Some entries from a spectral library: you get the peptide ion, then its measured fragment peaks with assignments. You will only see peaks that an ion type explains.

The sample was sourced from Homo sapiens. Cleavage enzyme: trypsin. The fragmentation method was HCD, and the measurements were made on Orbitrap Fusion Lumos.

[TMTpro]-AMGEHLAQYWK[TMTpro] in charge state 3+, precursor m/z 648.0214
<peaks>
110.071(36.7%) immonium H
223.155(1.4%) internal HL-CO
251.150(2.3%) internal HL
305.214(3.0%) cleaved tag
310.690(1.4%) y2-NH3(2+)
376.252(3.3%) b1
406.706(3.3%) b5-H2O(2+)
415.711(100.0%) b5(2+)
451.320(28.2%) y1
463.249(1.7%) b6-H2O(2+)
472.254(28.1%) b6(2+)
479.298(1.9%) a2
507.292(4.7%) b2
507.772(23.0%) b7(2+)
564.314(5.7%) b3
571.801(18.6%) b8(2+)
637.400(34.0%) y2
653.334(2.5%) b9(2+)
665.362(6.5%) a4
693.357(70.3%) b4
800.463(21.8%) y3
802.420(4.3%) a5
830.415(14.2%) b5
910.510(2.5%) y4-H2O
911.495(7.1%) y4-NH3
928.521(10.6%) y4
943.500(4.1%) b6
982.535(1.4%) y5-NH3
999.559(16.0%) y5
1014.538(2.9%) b7
1112.643(3.3%) y6
1142.595(2.1%) b8
</peaks>
How sure: 99%

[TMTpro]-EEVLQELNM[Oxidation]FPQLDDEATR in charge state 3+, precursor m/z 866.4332
<peaks>
120.081(4.2%) immonium F
175.119(6.8%) y1
226.118(8.3%) internal PQ
242.150(6.0%) internal LQ
258.108(8.6%) internal QE
262.085(6.1%) internal NM[Oxidation]
305.214(2.7%) cleaved tag
339.202(2.6%) internal PQL
347.204(6.1%) y3
371.192(5.5%) internal LQE
434.257(4.5%) b1
476.246(13.4%) y4
522.751(8.8%) y9(2+)
563.300(13.4%) b2
591.273(12.9%) y5
634.374(4.9%) a3
662.368(56.3%) b3
706.300(11.2%) y6
775.452(41.6%) b4
819.383(13.3%) y7
903.510(21.6%) b5
930.417(4.9%) y8-NH3
947.442(9.4%) y8
1004.557(2.4%) a6
1026.483(3.8%) y9-H2O
1027.472(2.4%) y9-NH3
1032.554(26.1%) b6
1044.495(100.0%) y9
1145.637(7.1%) b7
1191.562(23.1%) y10
1259.682(5.3%) b8
1274.600(4.1%) y11-CH4SO
1338.601(3.2%) y11
1388.643(7.8%) y12-CH4SO
1452.642(4.0%) y12
</peaks>
How sure: 99%

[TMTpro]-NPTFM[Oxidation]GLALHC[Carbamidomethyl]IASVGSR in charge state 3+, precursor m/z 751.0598
<peaks>
110.071(32.8%) immonium H
120.081(16.1%) immonium F
175.119(10.5%) y1
205.064(7.9%) internal M[Oxidation]G
251.150(7.5%) internal LH
298.096(10.0%) internal HC[Carbamidomethyl]
319.172(8.7%) y3
352.132(5.6%) internal FM[Oxidation]G
391.262(7.4%) a1
411.181(5.4%) internal LHC[Carbamidomethyl]
418.240(5.3%) y4
419.258(47.3%) b1
484.745(22.3%) y9-H2O(2+)
493.745(35.6%) y9(2+)
505.273(13.9%) y5
576.310(31.4%) y6
599.348(14.2%) b3-H2O
617.358(29.0%) b3
689.394(38.5%) y7
701.879(5.2%) b10(2+)
702.380(5.8%) b10(2+) isotope
729.727(15.4%) precursor-CH4SO(3+)
736.432(14.4%) a4
746.417(4.5%) b4-H2O
764.427(28.3%) b4
849.425(100.0%) y8
904.486(22.6%) b6-CH4SO
911.463(5.8%) b5
917.463(9.2%) b14(2+)
968.484(26.3%) b6
986.483(83.0%) y9
1017.568(7.3%) b7-CH4SO
1081.568(5.5%) b7
1082.568(5.7%) b7 isotope
1088.606(15.4%) b8-CH4SO
1099.568(34.3%) y10
1152.604(14.0%) b8
1170.605(34.6%) y11
1201.691(10.5%) b9-CH4SO
1265.689(8.4%) b9
1283.691(4.2%) y12
1340.712(14.1%) y13
1341.714(17.0%) y13 isotope
1423.749(9.0%) y14-CH4SO
1424.750(9.9%) y14-CH4SO isotope
</peaks>
How sure: 99%